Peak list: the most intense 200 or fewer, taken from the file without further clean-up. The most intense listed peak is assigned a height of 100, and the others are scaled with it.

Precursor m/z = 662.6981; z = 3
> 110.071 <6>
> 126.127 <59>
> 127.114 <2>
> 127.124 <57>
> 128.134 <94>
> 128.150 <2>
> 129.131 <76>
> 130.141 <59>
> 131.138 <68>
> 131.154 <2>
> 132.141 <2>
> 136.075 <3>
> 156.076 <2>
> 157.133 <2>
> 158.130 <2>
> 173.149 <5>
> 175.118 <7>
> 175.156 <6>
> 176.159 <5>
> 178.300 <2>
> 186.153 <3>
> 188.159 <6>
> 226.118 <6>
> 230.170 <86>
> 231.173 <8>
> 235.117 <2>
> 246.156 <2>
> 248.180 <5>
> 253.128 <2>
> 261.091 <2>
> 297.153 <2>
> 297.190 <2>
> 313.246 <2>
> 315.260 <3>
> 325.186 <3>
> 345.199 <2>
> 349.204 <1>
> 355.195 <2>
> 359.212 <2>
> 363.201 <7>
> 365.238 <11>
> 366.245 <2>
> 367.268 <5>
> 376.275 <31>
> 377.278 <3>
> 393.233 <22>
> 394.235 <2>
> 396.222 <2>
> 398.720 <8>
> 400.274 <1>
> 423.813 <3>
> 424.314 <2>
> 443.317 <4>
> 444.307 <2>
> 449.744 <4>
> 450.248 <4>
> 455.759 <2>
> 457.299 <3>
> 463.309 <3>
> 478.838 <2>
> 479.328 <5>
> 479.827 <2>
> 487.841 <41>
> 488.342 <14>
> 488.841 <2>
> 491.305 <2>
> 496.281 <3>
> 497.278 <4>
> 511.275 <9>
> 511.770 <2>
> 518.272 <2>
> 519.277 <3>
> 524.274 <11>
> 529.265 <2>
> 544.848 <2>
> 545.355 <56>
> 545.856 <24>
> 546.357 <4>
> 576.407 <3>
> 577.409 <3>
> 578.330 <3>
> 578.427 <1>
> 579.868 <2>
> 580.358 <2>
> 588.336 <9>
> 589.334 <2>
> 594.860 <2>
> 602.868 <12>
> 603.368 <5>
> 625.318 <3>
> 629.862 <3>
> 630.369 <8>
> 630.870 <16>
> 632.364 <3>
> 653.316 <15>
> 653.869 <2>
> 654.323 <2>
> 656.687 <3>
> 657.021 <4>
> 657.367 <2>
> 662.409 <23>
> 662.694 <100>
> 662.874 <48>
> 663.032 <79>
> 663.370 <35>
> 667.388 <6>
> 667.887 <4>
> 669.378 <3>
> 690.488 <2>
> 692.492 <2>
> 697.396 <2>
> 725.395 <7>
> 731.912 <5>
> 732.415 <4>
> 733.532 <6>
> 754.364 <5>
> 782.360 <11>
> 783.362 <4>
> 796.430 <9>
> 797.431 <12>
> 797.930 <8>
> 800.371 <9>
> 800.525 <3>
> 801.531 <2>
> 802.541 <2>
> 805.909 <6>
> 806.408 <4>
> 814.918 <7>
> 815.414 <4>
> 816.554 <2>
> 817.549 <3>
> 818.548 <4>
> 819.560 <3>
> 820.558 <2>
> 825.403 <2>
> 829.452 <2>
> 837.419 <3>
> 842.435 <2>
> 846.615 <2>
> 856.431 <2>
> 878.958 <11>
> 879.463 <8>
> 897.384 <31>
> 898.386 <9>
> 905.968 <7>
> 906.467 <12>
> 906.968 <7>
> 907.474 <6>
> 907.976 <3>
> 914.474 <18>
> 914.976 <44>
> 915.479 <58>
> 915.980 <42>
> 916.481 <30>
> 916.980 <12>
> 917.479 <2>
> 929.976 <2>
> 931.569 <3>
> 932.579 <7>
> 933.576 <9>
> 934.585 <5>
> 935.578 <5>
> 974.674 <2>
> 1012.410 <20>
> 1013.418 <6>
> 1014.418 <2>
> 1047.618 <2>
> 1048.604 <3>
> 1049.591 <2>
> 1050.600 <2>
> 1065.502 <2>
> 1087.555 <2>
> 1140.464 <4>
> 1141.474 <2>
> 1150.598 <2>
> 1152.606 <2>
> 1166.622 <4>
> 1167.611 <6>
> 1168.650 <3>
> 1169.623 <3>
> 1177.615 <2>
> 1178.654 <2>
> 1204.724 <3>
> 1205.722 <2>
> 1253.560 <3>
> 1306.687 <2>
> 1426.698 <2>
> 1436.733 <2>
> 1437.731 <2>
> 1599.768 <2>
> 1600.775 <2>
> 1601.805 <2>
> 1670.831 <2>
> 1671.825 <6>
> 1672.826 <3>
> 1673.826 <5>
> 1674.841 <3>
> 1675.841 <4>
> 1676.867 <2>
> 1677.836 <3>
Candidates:
- (tmt)-YMEEN(deam)DQLK(tmt)K(tmt): 99%
Formula: C79[13C]12H147N16[15N]3O27S | Precursor mass error: -1.2 ppm | Neutral mass: 1985.072 Da
Interpreted peaks: {"126.127": "reporter ion", "127.124": "reporter ion", "128.134": "reporter ion", "129.131": "reporter ion", "130.141": "reporter ion", "131.138": "reporter ion", "132.141": "reporter ion 13C", "136.075": "imm. Y", "230.170": "whole tag", "231.173": "whole tag 13C", "365.238": "a1+", "366.245": "a1+ 13C", "367.268": "y2++", "376.275": "y1+", "377.278": "y1+ 13C", "393.233": "b1+", "394.235": "b1+ 13C", "423.813": "y3++", "424.314": "y3++ 13C", "479.328": "y4-NH3++", "479.827": "y4-NH3++ 13C", "487.841": "y4++", "488.342": "y4++ 13C", "488.841": "y4++ 13C2", "496.281": "a2+", "524.274": "b2+", "545.355": "y5++", "545.856": "y5++ 13C", "546.357": "y5++ 13C2", "602.868": "y6++", "603.368": "y6++ 13C", "625.318": "a3+", "653.316": "b3+", "654.323": "b3+ 13C", "657.021": "precursor-NH3+++", "662.694": "precursor+++", "663.032": "precursor+++ 13C", "663.370": "precursor+++ 13C2", "667.388": "y7++", "667.887": "y7++ 13C", "731.912": "y8++", "732.415": "y8++ 13C", "733.532": "y2+", "754.364": "a4+", "782.360": "b4+", "783.362": "b4+ 13C", "797.431": "y9++", "797.930": "y9++ 13C", "805.909": "b9++", "806.408": "b9++ 13C", "846.615": "y3+", "897.384": "b5+", "898.386": "b5+ 13C", "974.674": "y4+", "1012.410": "b6+", "1013.418": "b6+ 13C", "1014.418": "b6+ 13C2", "1140.464": "b7+", "1141.474": "b7+ 13C", "1204.724": "y6+", "1205.722": "y6+ 13C", "1253.560": "b8+"}

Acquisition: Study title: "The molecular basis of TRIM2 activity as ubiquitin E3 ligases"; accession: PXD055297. Species listed for the study: Homo sapiens and Mus musculus. Digestion was done with trypsin. How were the ions fragmented? By HCD.